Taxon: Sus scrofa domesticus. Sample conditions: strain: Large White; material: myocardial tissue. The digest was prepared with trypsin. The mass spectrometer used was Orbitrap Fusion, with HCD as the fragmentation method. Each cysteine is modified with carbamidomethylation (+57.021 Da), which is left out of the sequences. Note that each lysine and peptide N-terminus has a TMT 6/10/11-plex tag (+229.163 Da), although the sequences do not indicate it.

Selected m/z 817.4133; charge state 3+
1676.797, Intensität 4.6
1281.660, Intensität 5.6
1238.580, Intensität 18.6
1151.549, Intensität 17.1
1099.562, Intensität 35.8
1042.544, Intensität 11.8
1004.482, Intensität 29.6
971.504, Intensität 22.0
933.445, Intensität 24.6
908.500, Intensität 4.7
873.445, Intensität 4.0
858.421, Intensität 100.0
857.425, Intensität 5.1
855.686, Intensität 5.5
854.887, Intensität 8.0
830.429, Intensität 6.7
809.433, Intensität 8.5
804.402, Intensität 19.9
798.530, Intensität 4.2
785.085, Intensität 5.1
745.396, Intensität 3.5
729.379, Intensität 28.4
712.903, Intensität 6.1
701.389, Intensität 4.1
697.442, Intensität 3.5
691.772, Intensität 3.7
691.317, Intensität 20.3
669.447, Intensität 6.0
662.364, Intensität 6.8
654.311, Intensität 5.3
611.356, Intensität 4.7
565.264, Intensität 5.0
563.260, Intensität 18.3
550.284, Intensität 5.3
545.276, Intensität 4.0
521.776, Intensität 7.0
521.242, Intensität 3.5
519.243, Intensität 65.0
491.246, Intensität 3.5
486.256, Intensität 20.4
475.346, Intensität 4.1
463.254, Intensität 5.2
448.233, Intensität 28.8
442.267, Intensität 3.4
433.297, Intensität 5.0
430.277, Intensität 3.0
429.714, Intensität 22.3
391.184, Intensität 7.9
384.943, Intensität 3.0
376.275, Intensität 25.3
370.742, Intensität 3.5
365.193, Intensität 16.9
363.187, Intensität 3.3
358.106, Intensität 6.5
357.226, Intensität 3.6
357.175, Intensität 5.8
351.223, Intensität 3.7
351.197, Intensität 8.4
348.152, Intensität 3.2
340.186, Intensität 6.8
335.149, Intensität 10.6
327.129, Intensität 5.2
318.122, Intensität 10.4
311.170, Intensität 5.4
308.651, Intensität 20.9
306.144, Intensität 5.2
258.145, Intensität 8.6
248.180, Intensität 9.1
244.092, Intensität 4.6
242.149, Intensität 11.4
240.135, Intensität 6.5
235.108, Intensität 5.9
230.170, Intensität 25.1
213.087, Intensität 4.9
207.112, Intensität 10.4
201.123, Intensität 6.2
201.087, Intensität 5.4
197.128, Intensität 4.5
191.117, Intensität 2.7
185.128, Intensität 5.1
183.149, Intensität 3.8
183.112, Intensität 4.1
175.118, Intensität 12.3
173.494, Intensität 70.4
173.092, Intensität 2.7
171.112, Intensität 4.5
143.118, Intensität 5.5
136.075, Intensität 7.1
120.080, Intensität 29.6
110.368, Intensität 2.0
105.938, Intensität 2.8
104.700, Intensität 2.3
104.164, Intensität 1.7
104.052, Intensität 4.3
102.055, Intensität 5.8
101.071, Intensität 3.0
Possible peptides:
1) CQ[+0.9840]PLELAGLSFAELQDLCR - 99%
PTMs: deamidation on Q2
Formula: C103[13C]4H173N26[15N]O34S2
Calculated monoisotopic mass: 2449.2184 Da
Error: -0.1 ppm
Matched intensity: 61%
Backbone bonds with an ion: 16 of 18
Order taken from the database: C1-Q2, P3-L4
Identified fragments: y1 175.12; y2 335.15; y3 448.23; y4 563.26; y5 691.32; y6 804.40; y7 933.45; y8 1004.48; y9 1151.55; y10 1238.58; b2 519.24; b4 729.38; b5 858.42; b6 971.50; b7 1042.54; b8 1099.56; y2-17 318.12; b10-18 1281.66; a2 491.25; a5 830.43; int(GL-28) 143.12; int(GL) 171.11; int(AE-28) 173.09; int(LS-18) 183.11; int(LA) 185.13; int(AE) 201.09; int(LS) 201.12; int(SF-28) 207.11; int(SF) 235.11; int(GLS-18) 240.14; int(LQ) 242.15; int(QD) 244.09; int(GLS) 258.15; int(SFA) 306.14; int(Q[+0.9840]PL) 340.19; int(FAE) 348.15; int(LQD) 357.18; immonium Q 101.07; immonium E 102.06; immonium F 120.08; tag ion 230.17